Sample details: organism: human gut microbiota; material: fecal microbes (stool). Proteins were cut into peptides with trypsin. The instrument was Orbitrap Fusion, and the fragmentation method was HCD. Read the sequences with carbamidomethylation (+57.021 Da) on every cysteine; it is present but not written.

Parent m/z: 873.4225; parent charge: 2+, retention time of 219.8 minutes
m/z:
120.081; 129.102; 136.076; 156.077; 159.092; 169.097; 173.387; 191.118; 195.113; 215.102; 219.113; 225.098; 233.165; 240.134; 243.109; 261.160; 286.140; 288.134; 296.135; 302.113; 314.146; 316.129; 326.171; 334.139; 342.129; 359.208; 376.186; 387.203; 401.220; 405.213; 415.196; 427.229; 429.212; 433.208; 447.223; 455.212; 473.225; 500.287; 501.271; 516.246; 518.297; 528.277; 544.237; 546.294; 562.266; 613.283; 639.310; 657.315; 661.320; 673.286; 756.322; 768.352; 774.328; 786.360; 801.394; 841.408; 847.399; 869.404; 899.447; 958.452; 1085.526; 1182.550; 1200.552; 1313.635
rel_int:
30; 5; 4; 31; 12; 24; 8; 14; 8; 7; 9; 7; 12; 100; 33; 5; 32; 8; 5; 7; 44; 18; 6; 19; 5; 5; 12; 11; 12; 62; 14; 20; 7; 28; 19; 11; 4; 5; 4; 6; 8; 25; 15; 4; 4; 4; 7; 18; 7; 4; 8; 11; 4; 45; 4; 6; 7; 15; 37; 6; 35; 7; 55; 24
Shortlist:
#1 VS[Formyl]AFIDWIEETIASH: 0.70
#2 [Formyl]-VSAFIDWIEETIASH: 0.20
Marked peaks (best match):
| m/z | ion |
|---|---|
| 405.213 | a_4 |
| 1200.552 | y_10 |
| 786.360 | y_7 |
| 314.146 | y_3 |
| 899.447 | y_8 |
| 1085.526 | y_9 |
| 243.109 | y_2 |
| 286.140 | b_3 |
| 156.077 | y_1 |
| 120.081 | immonium F |
| 433.208 | b_4 |
| 528.277 | y_5 |
| 1313.635 | y_11 |
| 427.229 | y_4 |
| 447.223 | internal S[Formyl]AFI |
| 334.139 | internal S[Formyl]AF |
| 316.129 | internal S[Formyl]AF-18 |
| 657.315 | y_6 |
| 544.237 | internal DWIE |
| 191.118 | internal AF-28 |
| 415.196 | b_4-18 |
| 376.186 | internal FID |
| 159.092 | immonium W |
| 233.165 | internal FI-28 |
| 768.352 | y_7-18 |
| 219.113 | internal AF |
| 518.297 | a_5 |
| 429.212 | internal WIE |
| 302.113 | internal DW |
| 639.310 | y_6-18 |
| 661.320 | b_6 |
| 225.098 | y_2-18 |
| 847.399 | b_7 |
| 215.102 | b_2 |
| 1182.550 | y_10-18 |
| 261.160 | internal FI |
| 296.135 | y_3-18 |
| 562.266 | internal FIDW |
| 546.294 | b_5 |
| 473.225 | internal IEET |